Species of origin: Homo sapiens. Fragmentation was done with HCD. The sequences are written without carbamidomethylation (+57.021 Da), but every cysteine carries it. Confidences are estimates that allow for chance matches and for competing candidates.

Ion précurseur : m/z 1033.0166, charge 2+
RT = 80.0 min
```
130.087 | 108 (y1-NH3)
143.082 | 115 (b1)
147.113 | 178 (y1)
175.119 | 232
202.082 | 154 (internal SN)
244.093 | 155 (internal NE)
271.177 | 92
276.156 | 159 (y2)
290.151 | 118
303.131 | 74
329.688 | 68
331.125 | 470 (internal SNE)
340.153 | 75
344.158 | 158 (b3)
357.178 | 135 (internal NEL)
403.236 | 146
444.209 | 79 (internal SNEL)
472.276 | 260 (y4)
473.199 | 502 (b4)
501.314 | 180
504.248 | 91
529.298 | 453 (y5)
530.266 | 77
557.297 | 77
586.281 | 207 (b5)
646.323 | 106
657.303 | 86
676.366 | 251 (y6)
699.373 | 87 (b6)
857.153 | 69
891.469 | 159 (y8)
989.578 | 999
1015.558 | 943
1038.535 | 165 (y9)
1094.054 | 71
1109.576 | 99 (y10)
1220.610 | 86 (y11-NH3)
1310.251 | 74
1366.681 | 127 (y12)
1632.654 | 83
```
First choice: [+43.0058]-VSNELLEQAFSQFGPVEK
Confidence: 99%
Molecular formula: C92H141N23O31 | Calculated monoisotopic mass: 2064.0164 Da | Share of listed intensity explained: 53% | Backbone bonds with an ion: 13 of 17 | Protein match: Paraspeckle component 1 (PSPC1, Q8WXF1) | Order taken from the database: S2-N3, E7-Q8, S11-Q12, P15-V16